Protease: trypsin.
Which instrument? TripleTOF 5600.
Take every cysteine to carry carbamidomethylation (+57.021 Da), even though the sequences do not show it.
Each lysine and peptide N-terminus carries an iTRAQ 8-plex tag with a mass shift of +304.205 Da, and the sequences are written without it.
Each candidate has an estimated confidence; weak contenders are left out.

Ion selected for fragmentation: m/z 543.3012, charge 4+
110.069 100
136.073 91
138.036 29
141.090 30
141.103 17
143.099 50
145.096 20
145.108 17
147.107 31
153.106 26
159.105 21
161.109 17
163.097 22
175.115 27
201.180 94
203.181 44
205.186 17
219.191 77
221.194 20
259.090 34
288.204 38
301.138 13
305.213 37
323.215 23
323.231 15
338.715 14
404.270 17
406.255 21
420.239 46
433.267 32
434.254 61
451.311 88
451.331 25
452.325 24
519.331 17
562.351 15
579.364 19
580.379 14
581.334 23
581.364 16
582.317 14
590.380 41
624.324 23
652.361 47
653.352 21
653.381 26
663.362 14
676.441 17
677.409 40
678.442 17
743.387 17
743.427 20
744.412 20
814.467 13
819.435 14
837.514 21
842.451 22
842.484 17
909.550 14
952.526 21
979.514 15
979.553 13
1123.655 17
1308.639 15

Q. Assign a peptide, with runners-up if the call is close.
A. QYFVHVDDSVPQK
Assignment confidence: almost certain

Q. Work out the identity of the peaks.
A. 110.07 H immonium, 136.07 Y immonium, 338.72 y3²⁺, 433.27 b1, 451.31 y1, 562.35 y2-NH3, 579.36 y2, 676.44 y3, 743.39 b3, 814.47 a4, 842.48 b4, 979.51 b5, 1308.64 b8

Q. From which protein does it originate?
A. ATP-dependent 6-phosphofructokinase (PFK, A0A445D399), residues 102 to 114.